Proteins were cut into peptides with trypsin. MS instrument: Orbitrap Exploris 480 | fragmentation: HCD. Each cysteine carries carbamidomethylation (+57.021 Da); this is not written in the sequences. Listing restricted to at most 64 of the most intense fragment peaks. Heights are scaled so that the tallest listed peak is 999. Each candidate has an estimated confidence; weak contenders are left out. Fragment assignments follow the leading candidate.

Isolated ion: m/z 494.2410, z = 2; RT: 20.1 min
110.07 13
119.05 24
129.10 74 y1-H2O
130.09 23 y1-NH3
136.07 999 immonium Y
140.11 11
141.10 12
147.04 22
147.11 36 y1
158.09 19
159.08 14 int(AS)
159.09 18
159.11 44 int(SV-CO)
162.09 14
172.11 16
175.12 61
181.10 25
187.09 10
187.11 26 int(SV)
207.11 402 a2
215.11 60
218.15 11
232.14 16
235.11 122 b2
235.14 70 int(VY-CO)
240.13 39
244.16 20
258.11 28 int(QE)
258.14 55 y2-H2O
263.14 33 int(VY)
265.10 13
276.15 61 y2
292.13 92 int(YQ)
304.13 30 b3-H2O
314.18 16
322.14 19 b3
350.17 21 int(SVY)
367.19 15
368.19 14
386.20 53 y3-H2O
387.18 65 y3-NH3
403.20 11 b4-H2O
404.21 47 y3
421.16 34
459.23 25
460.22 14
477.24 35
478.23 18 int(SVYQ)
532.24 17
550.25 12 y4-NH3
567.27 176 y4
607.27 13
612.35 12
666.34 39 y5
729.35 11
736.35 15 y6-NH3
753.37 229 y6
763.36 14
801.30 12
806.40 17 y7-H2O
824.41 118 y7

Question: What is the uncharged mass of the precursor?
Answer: Mass (neutral) 986.467 Da, computed as (m/z − 1.00728) × 2.

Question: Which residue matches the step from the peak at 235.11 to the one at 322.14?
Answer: With a residue mass of 87.03, serine (S) matches the gap of 87.03.

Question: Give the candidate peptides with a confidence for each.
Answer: {"YASVYQEK": "very high, 99%"}

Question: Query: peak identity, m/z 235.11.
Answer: The annotation at m/z 235.11 is b2, which stands for the first 2 residues (YA), charge 1+.